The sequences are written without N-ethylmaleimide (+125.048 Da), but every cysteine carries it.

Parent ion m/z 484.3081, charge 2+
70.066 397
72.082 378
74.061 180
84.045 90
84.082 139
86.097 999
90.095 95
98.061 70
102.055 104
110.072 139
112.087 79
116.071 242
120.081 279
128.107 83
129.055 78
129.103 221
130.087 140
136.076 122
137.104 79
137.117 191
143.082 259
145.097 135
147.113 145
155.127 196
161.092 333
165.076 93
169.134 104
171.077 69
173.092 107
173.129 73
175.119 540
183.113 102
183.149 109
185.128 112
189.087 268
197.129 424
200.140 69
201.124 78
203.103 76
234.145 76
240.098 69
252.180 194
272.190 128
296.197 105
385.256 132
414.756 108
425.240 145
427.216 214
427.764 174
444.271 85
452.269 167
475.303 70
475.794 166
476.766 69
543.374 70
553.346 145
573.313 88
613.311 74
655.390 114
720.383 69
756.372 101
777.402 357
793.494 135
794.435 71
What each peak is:
  175.119 y1 +R
  543.374 y4 +IVR
  272.190 y4++
  414.756 y7++ +GVE
  197.129 b2 +(+26.02)-LG
  296.197 b3 +V
  425.240 b4 +E
  793.494 b7 +IVR
  655.390 y5-NH3
  169.134 a2
  475.303 parent-H2O++
  475.794 parent-NH3++
  72.082 Imm-V
  84.045 Imm-E-H2O
  86.097 Imm-L/I
  102.055 Imm-E
  112.087 Imm-R-NH3
Likeliest peptide: (+26.02)-LGVEIVRR (80%)

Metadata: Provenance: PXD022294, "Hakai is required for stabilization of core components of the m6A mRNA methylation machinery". Source species: Drosophila melanogaster. Protease: trypsin. The instrument was Q Exactive Plus, and the fragmentation method was HCD.